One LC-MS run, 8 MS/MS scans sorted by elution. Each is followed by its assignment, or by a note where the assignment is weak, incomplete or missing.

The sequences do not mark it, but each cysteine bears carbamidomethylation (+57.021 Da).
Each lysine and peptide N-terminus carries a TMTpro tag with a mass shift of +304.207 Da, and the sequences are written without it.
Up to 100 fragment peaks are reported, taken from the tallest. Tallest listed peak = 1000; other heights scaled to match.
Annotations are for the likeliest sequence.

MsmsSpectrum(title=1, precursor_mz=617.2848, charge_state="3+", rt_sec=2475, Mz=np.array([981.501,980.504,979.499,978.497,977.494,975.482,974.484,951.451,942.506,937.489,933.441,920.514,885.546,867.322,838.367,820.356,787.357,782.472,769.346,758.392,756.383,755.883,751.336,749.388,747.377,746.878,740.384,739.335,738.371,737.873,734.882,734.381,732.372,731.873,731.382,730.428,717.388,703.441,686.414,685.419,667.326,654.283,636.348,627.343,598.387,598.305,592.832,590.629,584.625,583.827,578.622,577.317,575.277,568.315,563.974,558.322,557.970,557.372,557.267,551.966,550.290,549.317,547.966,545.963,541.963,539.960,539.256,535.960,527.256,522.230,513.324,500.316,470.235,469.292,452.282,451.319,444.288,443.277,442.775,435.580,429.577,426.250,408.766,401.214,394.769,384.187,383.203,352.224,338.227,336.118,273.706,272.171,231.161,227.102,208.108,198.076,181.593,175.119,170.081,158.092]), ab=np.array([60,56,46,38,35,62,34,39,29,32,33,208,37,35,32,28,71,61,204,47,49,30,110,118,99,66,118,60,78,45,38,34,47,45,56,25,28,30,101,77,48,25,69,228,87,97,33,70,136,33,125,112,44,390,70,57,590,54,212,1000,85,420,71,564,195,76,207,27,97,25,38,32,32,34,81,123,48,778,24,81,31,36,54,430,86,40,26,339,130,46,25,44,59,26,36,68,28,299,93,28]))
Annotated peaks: 158.09 (y1-NH3); 175.12 (y1); 231.16 (b1++); 352.22 (b3++); 383.20 (y3-H2O); 384.19 (y3-NH3); 401.21 (y3); 408.77 (b4++); 443.28 (b5-H3PO4++); 470.24 (y4-H3PO4); 549.32 (b7-H3PO4++); 557.27 (y5-H3PO4); 557.37 (b2-NH3); 584.63 (prec-H3PO4+++); 592.83 (b8-H3PO4++); 598.31 (b7++); 686.41 (b3-NH3); 703.44 (b3); 769.35 (y7-H3PO4); 838.37 (b11++); 867.32 (y7); 885.55 (b5-H3PO4)
Proposed peptides:
#1 RLEIS(+79.97)PDSS(+79.97)PER, very strong
Organism: Mus musculus
Order not shown by the fragments: L2-E3, P6-D7, S8-S9, P10-E11

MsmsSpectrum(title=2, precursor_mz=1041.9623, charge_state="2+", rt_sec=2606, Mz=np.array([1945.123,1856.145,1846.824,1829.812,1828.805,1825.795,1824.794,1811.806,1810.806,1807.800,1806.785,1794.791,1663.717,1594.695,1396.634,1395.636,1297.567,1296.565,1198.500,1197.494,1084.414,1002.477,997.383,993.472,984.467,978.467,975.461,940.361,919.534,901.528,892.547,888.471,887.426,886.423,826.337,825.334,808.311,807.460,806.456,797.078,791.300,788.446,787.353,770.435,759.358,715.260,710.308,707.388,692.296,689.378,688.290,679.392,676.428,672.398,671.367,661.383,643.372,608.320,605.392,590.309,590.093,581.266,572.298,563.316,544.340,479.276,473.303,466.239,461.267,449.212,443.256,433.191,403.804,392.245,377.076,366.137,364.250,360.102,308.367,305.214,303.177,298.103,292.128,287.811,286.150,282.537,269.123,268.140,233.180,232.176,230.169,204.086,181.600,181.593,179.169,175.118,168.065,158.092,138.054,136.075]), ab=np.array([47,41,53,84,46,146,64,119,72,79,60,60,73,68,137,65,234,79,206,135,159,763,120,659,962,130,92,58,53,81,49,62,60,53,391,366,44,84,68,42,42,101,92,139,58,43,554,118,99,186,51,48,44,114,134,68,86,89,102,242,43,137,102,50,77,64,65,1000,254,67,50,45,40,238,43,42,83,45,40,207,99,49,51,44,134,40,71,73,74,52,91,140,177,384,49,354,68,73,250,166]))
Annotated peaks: 136.08 (Y immonium); 158.09 (y1-NH3); 175.12 (y1); 286.15 (y2-NH3); 303.18 (y2); 305.21 (whole tag); 360.10 (int DDE); 364.25 (a1); 392.25 (b1); 449.21 (y3-NH3); 461.27 (b2-H3PO4); 466.24 (y3); 581.27 (y4); 590.31 (b3-H3PO4); 688.29 (b3); 689.38 (b4-H3PO4); 692.30 (y5-H2O); 710.31 (y5); 759.36 (a4); 787.35 (b4); 788.45 (b5-H3PO4); 808.31 (y6-NH3); 825.33 (y6); 826.34 (y6 iso1); 886.42 (b5); 901.53 (b6-H3PO4); 940.36 (y7); 997.38 (y8); 1084.41 (y9); 1197.49 (y10); 1296.57 (y11); 1395.64 (y12)
Proposed peptides:
#1 SS(+79.97)EVVLSGDDEDYQR, very strong
Organism: Mus musculus
Order not shown by the fragments: S2-E3

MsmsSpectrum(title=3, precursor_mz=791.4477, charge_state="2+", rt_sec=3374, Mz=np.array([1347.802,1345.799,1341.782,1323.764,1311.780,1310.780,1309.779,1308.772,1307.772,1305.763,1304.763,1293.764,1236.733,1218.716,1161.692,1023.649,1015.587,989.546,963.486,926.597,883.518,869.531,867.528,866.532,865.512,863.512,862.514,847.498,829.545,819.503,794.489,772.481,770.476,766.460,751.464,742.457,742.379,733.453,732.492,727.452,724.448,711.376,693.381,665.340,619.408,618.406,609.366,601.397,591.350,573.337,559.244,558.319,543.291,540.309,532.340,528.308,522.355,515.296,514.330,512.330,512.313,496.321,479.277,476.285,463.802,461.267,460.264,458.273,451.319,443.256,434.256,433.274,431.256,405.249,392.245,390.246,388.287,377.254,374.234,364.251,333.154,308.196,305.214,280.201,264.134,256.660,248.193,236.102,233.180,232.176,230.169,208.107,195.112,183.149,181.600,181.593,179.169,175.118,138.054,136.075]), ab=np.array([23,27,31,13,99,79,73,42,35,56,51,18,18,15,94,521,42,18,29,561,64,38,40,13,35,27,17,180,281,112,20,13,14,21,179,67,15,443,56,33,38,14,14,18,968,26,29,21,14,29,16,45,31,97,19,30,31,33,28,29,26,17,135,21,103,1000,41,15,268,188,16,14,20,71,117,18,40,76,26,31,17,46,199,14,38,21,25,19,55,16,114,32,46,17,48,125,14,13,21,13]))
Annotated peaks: 195.11 (int PP); 305.21 (whole tag); 308.20 (int PPL); 364.25 (a1); 392.25 (b1); 405.25 (int PPPL); 451.32 (y1); 461.27 (b2-H3PO4); 463.80 (y6++); 476.29 (int PPLPA); 512.33 (y7++); 522.36 (y2); 558.32 (b3-H3PO4); 559.24 (b2); 573.34 (int PPPLPA); 601.40 (y3-H2O); 619.41 (y3); 732.49 (y4); 742.46 (prec-H3PO4++); 829.55 (y5); 865.51 (b6-H3PO4); 926.60 (y6); 963.49 (b6); 1023.65 (y7)
Proposed peptides:
#1 SS(+79.97)PPPLPAK, very strong
Organism: Mus musculus
Order not shown by the fragments: none

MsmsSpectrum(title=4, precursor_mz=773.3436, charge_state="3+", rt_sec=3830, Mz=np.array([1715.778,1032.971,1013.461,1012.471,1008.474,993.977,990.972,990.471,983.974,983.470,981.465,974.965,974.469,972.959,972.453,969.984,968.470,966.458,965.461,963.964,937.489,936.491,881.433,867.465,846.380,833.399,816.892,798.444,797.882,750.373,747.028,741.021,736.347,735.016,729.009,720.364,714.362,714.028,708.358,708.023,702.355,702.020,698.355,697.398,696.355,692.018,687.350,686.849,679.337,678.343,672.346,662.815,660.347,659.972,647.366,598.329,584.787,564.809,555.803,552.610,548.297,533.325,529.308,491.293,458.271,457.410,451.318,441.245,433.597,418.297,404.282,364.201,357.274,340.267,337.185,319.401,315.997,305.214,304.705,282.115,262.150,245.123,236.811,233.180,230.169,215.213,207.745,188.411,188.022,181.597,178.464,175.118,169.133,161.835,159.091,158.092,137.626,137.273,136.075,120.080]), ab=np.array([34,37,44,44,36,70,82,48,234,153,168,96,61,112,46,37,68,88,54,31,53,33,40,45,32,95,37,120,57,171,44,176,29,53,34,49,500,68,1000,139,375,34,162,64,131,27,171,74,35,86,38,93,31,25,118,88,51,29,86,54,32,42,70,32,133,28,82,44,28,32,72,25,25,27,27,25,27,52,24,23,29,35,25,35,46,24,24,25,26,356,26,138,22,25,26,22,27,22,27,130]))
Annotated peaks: 120.08 (F immonium); 158.09 (y1-NH3); 159.09 (W immonium); 175.12 (y1); 245.12 (y2-NH3); 262.15 (y2); 305.21 (whole tag); 441.25 (y4-NH3); 458.27 (y4); 491.29 (b1); 529.31 (y5); 584.79 (b7++); 598.33 (y6-H3PO4); 662.82 (b9-H3PO4++); 697.40 (y7-H3PO4); 750.37 (b4); 798.44 (y8-H3PO4); 1012.47 (b6)
Proposed peptides:
#1 WGSDFDRSS(+79.97)TVS(+79.97)APVSR, moderate
#2 WGSDFDRS(+79.97)STVS(+79.97)APVSR, very weak
Too few site-determining ions to place the modification firmly.
Organism: Mus musculus

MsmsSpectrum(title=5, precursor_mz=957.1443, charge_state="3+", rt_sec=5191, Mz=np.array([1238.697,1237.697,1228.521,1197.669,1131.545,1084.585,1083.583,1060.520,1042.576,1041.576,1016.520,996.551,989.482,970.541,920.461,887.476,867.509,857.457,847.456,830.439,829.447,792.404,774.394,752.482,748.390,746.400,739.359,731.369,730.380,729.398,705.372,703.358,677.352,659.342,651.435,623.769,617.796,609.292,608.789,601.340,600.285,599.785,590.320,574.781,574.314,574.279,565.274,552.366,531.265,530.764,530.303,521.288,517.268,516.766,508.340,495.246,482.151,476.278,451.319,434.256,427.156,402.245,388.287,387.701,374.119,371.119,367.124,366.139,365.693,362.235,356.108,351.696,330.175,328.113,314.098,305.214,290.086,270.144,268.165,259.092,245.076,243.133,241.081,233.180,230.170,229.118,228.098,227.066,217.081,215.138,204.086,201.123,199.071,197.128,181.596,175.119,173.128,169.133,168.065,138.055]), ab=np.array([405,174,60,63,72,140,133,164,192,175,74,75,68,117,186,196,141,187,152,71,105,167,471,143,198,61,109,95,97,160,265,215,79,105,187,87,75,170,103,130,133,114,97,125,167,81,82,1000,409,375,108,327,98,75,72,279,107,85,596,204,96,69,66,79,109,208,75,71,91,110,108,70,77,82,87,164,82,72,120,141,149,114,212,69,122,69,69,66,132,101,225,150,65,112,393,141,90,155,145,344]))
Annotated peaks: 305.21 (whole tag); 434.26 (b1); 451.32 (y1); 521.29 (b2); 552.37 (y2); 590.32 (y8-NH3++); 651.44 (y3); 705.37 (b4); 752.48 (y4); 774.39 (b5-H2O); 792.40 (b5); 847.46 (y13-H2O++); 867.51 (y5); 920.46 (b6); 989.48 (b7-H3PO4); 996.55 (y6); 1060.52 (b8-H3PO4); 1083.58 (y7); 1084.59 (y7 iso1)
Proposed peptides:
#1 ESPSSQS(+79.97)ASSLEVLSEDTVTK, strong
Organism: Mus musculus
Order not shown by the fragments: P3-S4, S7-L14

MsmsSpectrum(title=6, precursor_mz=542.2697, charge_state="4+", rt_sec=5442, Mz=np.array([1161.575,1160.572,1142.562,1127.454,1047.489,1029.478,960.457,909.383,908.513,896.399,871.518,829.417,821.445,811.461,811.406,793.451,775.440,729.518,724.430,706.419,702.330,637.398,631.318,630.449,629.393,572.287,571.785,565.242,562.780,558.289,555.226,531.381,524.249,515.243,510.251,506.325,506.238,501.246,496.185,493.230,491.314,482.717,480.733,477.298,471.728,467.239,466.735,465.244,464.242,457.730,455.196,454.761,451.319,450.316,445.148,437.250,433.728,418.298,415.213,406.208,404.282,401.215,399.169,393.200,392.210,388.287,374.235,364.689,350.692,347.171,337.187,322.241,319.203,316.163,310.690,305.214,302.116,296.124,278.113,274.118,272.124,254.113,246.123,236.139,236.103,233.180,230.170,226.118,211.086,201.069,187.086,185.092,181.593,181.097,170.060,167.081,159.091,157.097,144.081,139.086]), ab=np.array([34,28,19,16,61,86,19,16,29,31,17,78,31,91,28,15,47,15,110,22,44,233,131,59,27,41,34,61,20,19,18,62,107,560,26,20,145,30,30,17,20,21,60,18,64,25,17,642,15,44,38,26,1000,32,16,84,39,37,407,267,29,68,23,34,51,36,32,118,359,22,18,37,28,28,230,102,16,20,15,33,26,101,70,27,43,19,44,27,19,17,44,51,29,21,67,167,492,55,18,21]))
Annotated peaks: 157.10 (int PS-CO); 159.09 (W immonium); 167.08 (int PS-H2O); 185.09 (int PS); 246.12 (int SW-CO); 254.11 (int PSS-H2O); 272.12 (int PSS); 274.12 (int SW); 305.21 (whole tag); 310.69 (y2-NH3++); 319.20 (y2++); 437.25 (a1); 451.32 (y1); 454.76 (y5++); 465.24 (b1); 631.32 (b3-H3PO4); 637.40 (y2); 706.42 (y3-H2O); 724.43 (y3); 793.45 (y4-H2O); 811.46 (y4); 829.42 (b5-H3PO4); 908.51 (y5); 909.38 (b5-H2O); 960.46 (b6-H3PO4); 1047.49 (b7-H3PO4); 1127.45 (b7-H2O); 1160.57 (b8-H3PO4); 1161.58 (b8-H3PO4 iso1)
Proposed peptides:
#1 CPS(+79.97)PTMSLPSSWK, very strong
Organism: Mus musculus
Order not shown by the fragments: P2-L8

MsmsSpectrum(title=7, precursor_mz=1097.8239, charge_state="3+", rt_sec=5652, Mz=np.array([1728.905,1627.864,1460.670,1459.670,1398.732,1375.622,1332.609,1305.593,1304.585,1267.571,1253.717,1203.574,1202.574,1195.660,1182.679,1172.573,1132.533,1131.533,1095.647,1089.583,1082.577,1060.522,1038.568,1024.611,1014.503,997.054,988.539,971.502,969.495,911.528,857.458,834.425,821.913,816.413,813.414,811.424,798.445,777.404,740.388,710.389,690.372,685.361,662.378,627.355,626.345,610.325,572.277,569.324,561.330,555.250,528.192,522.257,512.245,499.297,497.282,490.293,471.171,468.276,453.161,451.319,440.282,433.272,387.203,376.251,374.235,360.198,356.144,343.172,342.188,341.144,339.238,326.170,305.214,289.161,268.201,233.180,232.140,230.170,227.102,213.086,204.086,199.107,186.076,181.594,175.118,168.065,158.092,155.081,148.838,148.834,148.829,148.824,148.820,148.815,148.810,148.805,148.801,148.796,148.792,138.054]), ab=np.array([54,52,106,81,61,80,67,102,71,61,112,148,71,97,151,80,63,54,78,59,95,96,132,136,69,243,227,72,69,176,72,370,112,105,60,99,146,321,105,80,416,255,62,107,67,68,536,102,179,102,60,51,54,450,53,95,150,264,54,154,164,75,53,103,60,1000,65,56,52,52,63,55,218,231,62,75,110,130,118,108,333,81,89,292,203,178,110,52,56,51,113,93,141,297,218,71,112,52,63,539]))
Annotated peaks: 158.09 (y1-NH3); 175.12 (y1); 232.14 (y2); 289.16 (y3); 305.21 (whole tag); 356.14 (int PEE); 376.25 (b1); 433.27 (b2); 471.17 (int PEED); 490.29 (b3); 499.30 (y5); 561.33 (b4); 610.33 (y6-NH3); 627.36 (y6); 662.38 (a5); 690.37 (b5); 710.39 (y7-CH4SO); 777.40 (b6); 816.41 (b7-H2O); 834.43 (b7); 857.46 (y8-CH4SO); 971.50 (y9-CH4SO); 1060.52 (b9); 1131.53 (y10-CH4SO); 1132.53 (y10-CH4SO iso1); 1202.57 (y11-CH4SO); 1304.59 (b11); 1305.59 (b11 iso1); 1375.62 (b12); 1459.67 (y14-CH4SO); 1460.67 (y14-CH4SO iso1)
Proposed peptides:
#1 AGGAESGPEEDALS(+79.97)LGAEACNFM(+15.99)QPLGGR, very strong
Organism: Mus musculus
Order not shown by the fragments: P8-E9, E10-D11, L13-M23, P25-L26

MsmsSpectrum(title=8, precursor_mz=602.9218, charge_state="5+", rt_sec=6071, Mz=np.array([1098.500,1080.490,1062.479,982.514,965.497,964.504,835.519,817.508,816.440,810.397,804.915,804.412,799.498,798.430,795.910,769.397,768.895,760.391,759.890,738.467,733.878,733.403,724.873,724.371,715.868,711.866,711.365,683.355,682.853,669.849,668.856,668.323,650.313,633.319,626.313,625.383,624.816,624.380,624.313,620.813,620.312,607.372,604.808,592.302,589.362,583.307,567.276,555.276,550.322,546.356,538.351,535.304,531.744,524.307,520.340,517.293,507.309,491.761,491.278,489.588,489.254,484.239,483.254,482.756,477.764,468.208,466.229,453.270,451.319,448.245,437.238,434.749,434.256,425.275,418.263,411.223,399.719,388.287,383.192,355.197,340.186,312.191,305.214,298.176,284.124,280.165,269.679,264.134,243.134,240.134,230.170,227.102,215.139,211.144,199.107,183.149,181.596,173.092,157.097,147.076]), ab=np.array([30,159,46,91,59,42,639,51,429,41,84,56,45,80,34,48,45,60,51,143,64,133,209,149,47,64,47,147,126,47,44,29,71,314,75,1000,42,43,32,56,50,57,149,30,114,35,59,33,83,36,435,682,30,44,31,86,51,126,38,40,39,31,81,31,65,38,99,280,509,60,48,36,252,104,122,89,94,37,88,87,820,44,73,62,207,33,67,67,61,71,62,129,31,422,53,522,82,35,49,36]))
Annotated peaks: 240.13 (int AAP); 269.68 (y2++); 280.17 (int PIS-H2O); 284.12 (int PEG); 298.18 (int PIS); 305.21 (whole tag); 340.19 (int PLE); 383.19 (int PEGV); 411.22 (int APLE); 418.26 (y5++); 434.26 (b1); 451.32 (y1); 453.27 (int PLEI); 468.21 (int PSPEG); 484.24 (int PEGVT); 507.31 (a2); 517.29 (b2-H2O); 520.34 (y2-H2O); 535.30 (b2); 538.35 (y2); 550.32 (int PLEIP); 555.28 (int PEGVTA); 567.28 (int PSPEGV); 607.37 (y3-H2O); 625.38 (y3); 733.40 (b4); 738.47 (y4); 816.44 (b5-H3PO4); 817.51 (y5-H2O); 835.52 (y5); 1080.49 (b7-H2O); 1098.50 (b7)
Proposed peptides:
#1 ETPTT(+79.97)PSPEGVTAAPLEIPISSK, moderate
#2 ETPTTPS(+79.97)PEGVTAAPLEIPISSK, very weak
Too few site-determining ions to place the modification firmly.
Organism: Mus musculus

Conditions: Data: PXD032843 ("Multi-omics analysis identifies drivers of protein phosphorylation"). The specimen is from Mus musculus. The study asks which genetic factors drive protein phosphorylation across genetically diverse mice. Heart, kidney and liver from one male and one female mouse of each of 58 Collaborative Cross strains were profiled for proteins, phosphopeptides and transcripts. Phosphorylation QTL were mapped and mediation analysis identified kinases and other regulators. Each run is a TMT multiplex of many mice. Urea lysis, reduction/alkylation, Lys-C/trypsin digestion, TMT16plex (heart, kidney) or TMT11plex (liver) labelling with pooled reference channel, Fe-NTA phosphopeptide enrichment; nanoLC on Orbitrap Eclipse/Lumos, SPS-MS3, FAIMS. Recorded for this sample: strain: Collaborative Cross strains (mixed in multiplex); material: heart; treatment: fasted 6 hours; extract: Fe-NTA phosphopeptide enrichment; multiplexed samples: male and female mice of 58 Collaborative Cross strains plus pooled reference. Digest: trypsin. Fragmentation used: HCD.